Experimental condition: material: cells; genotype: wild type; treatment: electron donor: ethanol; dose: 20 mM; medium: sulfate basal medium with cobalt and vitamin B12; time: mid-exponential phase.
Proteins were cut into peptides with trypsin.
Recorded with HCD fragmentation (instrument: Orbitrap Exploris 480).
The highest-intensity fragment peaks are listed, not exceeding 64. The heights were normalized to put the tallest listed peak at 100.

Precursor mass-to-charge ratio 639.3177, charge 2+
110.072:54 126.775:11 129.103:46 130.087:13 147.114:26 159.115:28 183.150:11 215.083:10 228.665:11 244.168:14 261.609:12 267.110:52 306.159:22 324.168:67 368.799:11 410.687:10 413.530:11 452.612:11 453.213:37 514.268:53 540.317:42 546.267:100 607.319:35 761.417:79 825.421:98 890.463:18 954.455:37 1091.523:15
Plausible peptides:
1. SVHEPM[Oxidation]YTGLK (very likely, 90%)
PTMs: oxidation on M6
Backbone bonds with an ion: 4 of 10
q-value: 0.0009
From protein: ATP synthase subunit alpha (atpA, A0A4P6HP40)
Fragment assignments:
- y1, 147.114
- y7, 825.421
- y8, 954.455
- y9, 1091.523
- y9^2, 546.267
- b3, 324.168
- b4, 453.213
- y1-18, 129.103
- y1-17, 130.087
- y8-64, 890.463
- y9-64^2, 514.268
- b3-18, 306.159
- a2, 159.115
- parent-64^2, 607.319
- internal HE, 267.110
- H immonium, 110.072